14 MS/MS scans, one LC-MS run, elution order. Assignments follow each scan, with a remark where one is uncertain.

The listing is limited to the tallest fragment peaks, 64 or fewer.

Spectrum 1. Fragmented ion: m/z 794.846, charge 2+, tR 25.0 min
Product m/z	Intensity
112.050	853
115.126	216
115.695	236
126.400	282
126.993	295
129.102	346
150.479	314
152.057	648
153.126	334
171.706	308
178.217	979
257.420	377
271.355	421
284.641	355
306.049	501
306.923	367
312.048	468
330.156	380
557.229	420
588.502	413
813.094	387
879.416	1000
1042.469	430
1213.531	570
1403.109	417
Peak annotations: -
Best match: unassigned
Observed mass: 1587.677 Da

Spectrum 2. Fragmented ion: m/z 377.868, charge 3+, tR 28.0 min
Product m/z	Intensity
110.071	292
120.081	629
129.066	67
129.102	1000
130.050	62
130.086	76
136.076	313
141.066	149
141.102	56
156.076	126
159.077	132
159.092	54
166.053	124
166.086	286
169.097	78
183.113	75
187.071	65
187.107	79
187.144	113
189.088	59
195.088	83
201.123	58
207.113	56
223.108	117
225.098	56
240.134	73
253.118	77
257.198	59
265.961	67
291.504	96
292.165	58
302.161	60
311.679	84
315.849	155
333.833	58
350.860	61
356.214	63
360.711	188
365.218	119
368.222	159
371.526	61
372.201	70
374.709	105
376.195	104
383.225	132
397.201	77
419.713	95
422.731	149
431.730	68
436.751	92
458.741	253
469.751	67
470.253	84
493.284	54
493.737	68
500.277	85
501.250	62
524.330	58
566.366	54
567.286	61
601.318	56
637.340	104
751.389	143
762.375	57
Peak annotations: -
Best match: no confident match
Observed mass: 1130.582 Da

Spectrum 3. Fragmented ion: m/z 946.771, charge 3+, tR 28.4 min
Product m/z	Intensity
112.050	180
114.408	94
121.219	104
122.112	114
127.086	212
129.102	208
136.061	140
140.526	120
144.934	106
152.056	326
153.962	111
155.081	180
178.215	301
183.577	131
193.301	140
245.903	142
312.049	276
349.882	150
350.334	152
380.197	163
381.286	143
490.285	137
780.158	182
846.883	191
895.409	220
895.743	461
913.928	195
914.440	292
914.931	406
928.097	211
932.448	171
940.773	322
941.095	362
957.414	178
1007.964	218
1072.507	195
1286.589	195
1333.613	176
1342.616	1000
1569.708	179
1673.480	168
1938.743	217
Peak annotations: -
Best match: unassigned
Observed mass: 2837.291 Da

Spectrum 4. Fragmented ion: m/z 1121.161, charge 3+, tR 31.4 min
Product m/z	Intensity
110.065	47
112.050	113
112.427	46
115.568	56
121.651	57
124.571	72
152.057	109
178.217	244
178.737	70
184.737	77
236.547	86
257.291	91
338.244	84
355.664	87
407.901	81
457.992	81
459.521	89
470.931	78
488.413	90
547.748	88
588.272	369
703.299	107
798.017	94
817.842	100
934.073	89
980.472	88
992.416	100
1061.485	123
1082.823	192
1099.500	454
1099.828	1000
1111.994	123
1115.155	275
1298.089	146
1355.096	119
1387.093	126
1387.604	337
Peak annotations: -
Best match: no peptide assigned
Observed mass: 3360.461 Da

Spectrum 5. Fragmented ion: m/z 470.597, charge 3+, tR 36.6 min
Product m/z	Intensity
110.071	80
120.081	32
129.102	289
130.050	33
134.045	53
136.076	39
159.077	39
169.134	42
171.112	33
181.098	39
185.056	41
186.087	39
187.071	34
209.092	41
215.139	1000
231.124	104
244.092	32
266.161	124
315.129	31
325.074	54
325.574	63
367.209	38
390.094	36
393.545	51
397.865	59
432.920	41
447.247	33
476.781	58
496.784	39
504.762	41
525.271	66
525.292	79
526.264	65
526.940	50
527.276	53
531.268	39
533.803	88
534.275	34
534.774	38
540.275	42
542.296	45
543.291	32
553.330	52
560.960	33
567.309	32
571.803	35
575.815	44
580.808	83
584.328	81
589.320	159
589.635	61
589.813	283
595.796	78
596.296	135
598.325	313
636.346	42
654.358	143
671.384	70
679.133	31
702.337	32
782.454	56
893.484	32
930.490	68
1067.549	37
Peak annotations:
y2 +PV: 215.139
b2 +KH: 266.161
b3 +T: 367.209
b6 +SSL: 654.358
b7 +K: 782.454
b9^2 +VA: 476.781
b10^2 +N: 533.803
b11^2 +E: 598.325
b6-H2O: 636.346
b10-NH3^2: 525.292
b11-H2O^2: 589.320
b11-NH3^2: 589.813
int. VA: 171.112
int. AN: 186.087
int. NE: 244.092
int. ANE: 315.129
imm(H): 110.071
Best match: KHTSSLKVANEPV
Posterior probability: 0.90
Observed mass: 1408.769 Da | Order taken from the database: K1-H2, S4-L6, V8-A9, P12-V13

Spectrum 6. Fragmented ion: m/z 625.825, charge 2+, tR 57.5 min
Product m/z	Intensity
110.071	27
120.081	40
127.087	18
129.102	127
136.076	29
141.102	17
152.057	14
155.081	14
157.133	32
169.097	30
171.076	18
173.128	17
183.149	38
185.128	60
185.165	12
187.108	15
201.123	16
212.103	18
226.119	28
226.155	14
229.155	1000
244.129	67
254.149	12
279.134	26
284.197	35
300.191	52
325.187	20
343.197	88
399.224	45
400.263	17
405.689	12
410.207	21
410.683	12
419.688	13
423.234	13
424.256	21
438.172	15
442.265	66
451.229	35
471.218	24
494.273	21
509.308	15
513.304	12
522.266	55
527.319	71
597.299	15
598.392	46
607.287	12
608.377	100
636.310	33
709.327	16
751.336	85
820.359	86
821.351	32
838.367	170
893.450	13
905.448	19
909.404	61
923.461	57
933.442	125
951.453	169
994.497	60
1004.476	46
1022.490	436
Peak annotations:
y2 +PI: 229.155
y3 +A: 300.191
b2 +IA: 185.128
b4 +EH: 451.229
b5 +A: 522.266
b6 +N: 636.310
b7 +D: 751.336
b8 +S: 838.367
b8^2: 419.688
b9 +L: 951.453
b10 +A: 1022.490
b8-H2O: 820.359
b8-H2O^2: 410.683
b9-H2O: 933.442
b10-H2O: 1004.476
a2: 157.133
a4: 423.234
a5: 494.273
a9: 923.461
a10: 994.497
int. AP-CO: 141.102
int. AP: 169.097
int. SL-CO: 173.128
int. SL: 201.123
int. HAND: 438.172
imm(H): 110.071
Best match: IAEHANDSLAPI
Posterior probability: 0.98
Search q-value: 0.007 | Observed mass: 1249.635 Da | Order taken from the database: I1-A2, E3-H4, P11-I12

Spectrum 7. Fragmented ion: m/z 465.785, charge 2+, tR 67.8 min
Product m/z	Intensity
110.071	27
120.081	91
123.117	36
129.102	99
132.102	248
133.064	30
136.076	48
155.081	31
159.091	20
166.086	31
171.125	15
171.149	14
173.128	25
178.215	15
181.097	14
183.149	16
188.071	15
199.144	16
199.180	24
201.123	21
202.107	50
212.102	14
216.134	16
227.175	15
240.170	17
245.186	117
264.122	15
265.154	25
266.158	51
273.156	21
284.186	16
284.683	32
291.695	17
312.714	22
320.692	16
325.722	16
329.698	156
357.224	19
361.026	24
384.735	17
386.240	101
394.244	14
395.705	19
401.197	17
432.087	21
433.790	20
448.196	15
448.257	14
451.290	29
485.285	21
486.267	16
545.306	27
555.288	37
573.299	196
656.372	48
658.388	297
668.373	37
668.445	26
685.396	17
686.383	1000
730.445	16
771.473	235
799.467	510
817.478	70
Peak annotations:
y1 +L: 132.102
y2 +L: 245.186
y6: 730.445
y7 +S: 817.478
b2 +IS: 201.123
b3 +R: 357.224
b4 +E: 486.267
b5 +S: 573.299
b6 +L: 686.383
b7 +L: 799.467
y2-H2O: 227.175
b5-H2O: 555.288
b6-H2O: 668.373
a2: 173.128
a5: 545.306
a6: 658.388
a7: 771.473
Best match: ISRESLLL
Posterior probability: 0.95
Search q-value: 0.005 | Observed mass: 929.555 Da | Order taken from the database: none

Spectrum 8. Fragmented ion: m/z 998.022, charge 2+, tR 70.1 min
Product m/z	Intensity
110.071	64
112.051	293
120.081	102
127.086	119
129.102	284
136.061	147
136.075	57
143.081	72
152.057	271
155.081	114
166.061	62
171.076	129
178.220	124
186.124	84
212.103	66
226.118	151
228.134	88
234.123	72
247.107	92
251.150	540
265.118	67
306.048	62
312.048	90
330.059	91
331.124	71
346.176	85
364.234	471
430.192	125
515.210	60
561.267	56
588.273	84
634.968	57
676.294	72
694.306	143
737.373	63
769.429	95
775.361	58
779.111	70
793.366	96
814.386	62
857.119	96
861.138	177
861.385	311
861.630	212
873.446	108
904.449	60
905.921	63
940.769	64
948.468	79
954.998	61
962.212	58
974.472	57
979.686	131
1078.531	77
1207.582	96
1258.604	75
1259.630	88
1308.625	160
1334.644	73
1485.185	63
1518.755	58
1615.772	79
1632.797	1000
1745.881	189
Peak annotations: -
Best match: none found
Observed mass: 1994.029 Da

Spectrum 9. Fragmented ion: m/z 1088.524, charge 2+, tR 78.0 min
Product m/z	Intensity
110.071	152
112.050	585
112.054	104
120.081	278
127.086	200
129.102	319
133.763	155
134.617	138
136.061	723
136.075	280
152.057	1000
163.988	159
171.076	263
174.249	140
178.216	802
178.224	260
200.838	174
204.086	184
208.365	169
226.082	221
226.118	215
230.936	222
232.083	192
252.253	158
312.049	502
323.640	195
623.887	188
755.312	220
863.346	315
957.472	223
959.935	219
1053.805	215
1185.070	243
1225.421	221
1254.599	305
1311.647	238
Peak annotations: -
Best match: no confident match
Observed mass: 2175.033 Da

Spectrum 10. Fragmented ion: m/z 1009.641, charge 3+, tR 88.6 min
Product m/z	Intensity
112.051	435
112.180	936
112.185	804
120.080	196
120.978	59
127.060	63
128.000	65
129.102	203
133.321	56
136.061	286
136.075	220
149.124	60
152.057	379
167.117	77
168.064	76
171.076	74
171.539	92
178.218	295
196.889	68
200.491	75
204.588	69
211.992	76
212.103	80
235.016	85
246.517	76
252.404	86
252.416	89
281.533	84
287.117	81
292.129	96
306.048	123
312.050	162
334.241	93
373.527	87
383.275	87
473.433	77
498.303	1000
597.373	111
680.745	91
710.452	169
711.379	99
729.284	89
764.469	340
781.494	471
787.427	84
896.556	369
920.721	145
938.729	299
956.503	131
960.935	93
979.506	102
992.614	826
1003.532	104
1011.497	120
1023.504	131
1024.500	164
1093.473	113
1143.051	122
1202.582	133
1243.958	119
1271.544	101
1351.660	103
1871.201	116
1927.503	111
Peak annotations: -
Best match: not identified
Observed mass: 3025.901 Da

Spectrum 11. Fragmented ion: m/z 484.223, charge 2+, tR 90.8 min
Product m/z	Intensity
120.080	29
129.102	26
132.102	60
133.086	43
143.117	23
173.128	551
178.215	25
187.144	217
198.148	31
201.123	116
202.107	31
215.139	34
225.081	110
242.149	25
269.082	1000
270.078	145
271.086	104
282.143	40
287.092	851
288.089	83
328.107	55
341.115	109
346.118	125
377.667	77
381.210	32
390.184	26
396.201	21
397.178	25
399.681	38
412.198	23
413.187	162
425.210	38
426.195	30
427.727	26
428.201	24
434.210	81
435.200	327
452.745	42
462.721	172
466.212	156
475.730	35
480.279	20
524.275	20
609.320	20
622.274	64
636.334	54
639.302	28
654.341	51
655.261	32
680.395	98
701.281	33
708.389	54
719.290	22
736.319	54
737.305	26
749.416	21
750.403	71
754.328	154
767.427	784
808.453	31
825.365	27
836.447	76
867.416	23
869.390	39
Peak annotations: -
Best match: unidentified
Observed mass: 966.431 Da

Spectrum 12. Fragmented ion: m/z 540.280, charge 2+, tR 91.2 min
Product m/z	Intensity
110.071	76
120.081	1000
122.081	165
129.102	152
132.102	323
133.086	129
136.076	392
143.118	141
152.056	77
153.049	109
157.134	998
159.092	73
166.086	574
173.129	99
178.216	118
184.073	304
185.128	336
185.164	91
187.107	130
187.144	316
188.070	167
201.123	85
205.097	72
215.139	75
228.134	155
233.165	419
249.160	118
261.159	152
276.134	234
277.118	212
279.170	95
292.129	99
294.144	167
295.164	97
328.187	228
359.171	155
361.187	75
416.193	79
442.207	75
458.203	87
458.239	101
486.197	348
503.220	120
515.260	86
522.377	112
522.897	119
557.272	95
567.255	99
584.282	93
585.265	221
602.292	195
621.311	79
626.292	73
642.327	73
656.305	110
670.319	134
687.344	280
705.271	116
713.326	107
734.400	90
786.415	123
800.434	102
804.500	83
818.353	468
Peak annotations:
y1 +F: 166.086
y2 +Q: 294.144
b2 +AI: 185.128
b7: 687.344
b8 +V: 786.415
y2-H2O: 276.134
y2-NH3: 277.118
b7-NH3: 670.319
a2: 157.134
int. PFN: 359.171
int. FNV: 361.187
int. GPFN: 416.193
int. PFNV: 458.239
imm(F): 120.081
Best match: AISGPFNVQF
Posterior probability: 0.90
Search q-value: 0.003 | Observed mass: 1078.545 Da | Order taken from the database: A1-I2, S3-N7

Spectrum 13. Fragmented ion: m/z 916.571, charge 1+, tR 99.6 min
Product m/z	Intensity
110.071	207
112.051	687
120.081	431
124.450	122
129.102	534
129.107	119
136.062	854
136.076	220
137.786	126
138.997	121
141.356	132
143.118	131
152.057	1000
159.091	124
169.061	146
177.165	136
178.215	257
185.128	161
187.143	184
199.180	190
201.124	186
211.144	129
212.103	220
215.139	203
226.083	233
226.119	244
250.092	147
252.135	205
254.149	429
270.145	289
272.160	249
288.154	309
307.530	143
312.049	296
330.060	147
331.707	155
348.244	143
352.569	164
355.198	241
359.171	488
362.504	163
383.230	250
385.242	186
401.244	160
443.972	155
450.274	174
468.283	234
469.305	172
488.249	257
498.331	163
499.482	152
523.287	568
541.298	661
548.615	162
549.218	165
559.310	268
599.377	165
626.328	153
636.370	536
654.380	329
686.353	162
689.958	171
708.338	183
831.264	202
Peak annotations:
b2 +VT: 201.124
b3 +A: 272.160
b4 +L: 385.242
b5 +L: 498.331
b6 +T: 599.377
y4-H2O: 401.244
Best match: VTALLTSVL
Posterior probability: 0.85
Close rivals: something else - 0.15
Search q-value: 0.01 | Observed mass: 915.564 Da | Order taken from the database: V1-T2, S7-L9

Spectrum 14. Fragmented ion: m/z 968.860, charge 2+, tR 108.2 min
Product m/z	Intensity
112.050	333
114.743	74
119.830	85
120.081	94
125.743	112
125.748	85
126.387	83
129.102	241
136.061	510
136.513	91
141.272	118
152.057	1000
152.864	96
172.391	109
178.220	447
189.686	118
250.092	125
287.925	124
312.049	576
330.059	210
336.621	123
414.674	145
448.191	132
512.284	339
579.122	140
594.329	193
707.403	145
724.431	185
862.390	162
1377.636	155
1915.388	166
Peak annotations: -
Best match: unidentified
Observed mass: 1935.705 Da

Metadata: Taxonomy: Homo sapiens. Sample details: extract: HLA-I bound peptides (immunoprecipitation). The analysis was done without digesting the sample with a protease. MS/MS on Orbitrap Fusion Lumos, fragmentation by HCD.